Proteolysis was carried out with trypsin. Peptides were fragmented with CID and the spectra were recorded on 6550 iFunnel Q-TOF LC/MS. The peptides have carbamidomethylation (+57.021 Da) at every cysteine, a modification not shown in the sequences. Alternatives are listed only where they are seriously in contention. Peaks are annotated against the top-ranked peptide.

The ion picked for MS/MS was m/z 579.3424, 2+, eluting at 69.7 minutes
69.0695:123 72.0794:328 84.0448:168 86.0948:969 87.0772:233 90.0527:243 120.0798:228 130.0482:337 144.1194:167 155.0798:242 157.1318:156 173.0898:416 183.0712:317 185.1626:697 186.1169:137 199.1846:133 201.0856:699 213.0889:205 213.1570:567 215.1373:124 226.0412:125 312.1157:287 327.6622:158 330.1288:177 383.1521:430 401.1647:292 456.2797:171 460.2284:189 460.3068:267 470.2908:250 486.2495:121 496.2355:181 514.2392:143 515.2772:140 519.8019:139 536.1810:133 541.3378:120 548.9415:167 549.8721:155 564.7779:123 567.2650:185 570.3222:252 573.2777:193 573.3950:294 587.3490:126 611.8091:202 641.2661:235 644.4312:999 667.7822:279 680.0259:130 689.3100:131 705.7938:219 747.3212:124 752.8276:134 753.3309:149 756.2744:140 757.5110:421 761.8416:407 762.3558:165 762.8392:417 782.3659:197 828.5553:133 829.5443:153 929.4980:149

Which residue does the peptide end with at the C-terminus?
That is lysine (K).

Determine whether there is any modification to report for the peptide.
No, none.

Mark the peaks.
y4 = 460.3068; y5 +L = 573.3950; y6 +A = 644.4312; y7 +I = 757.5110; y8 +A = 828.5553; b2 +EA = 201.0856; b3 +E = 330.1288; b4 +A = 401.1647; y9-H2O²⁺ = 470.2908; b3-H2O = 312.1157; b4-H2O = 383.1521; b5-H2O = 496.2355; a2 = 173.0898; immonium E-H2O = 84.0448; immonium L/I = 86.0948

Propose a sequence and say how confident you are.
EAEAIALSILK [99%]

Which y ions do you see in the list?
y4, y5, y6, y7 and y8.

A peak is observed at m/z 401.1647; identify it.
Assignment for m/z 401.1647: b4, i.e. the first 4 residues (EAEA), charge 1+.

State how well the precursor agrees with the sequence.
By calculation the m/z is 579.3424, which means an error of -0.1 ppm.